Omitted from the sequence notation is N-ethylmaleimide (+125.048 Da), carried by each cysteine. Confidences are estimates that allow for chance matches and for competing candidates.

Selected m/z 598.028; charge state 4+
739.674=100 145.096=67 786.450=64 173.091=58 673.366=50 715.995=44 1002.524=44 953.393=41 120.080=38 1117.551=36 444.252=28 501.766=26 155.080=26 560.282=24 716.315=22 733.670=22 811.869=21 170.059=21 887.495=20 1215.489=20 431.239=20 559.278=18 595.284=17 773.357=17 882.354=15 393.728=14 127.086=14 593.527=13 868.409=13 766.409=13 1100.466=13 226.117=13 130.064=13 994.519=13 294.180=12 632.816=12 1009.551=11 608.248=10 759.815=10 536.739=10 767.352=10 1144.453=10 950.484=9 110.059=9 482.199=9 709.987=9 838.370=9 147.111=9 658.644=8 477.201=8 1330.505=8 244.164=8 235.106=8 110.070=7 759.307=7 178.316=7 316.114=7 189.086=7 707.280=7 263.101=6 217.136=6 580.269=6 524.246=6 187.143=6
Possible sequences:
* ATAGDTHLGGEDFDN[Deamidated]TLLEHFK	confident
Molecular formula: C104H153N27O38 | Calculated monoisotopic mass: 2388.0870 Da | Backbone bonds with an ion: 16 of 21 | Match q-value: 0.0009 | Order not shown by the fragments: G4-D5, T6-H7, G9-D12
Assigned peaks: immonium H 110.070, immonium F 120.080, a2 145.096, y1 147.111, b2-H2O 155.080, b2 173.091, b3-H2O 226.117, internal DF-CO 235.106, internal DF 263.101, y2 294.180, y6^2 393.728, y3 431.239, y7^2 444.252, y8^2 501.766, y9^2 559.278, y4 560.282, y21^4 580.269, precursor-H2O^4 593.527, y10^2 632.816, y17^3 658.644, y5 673.366, y19^3 715.995, y20^3 739.674, y21^3 773.357, y6 786.450, y14^2 811.869, y15^2 868.409, y7 887.495, y8 1002.524, y9 1117.551

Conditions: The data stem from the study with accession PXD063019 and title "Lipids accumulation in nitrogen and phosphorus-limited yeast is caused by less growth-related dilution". Species in the dataset: Yarrowia lipolytica and Rhodotorula toruloides. Experimental condition: strain: IFO0880; material: cells; method: label-free data-dependent acquisition, Orbitrap Fusion Lumos. Protease: trypsin. Spectra were acquired by HCD fragmentation.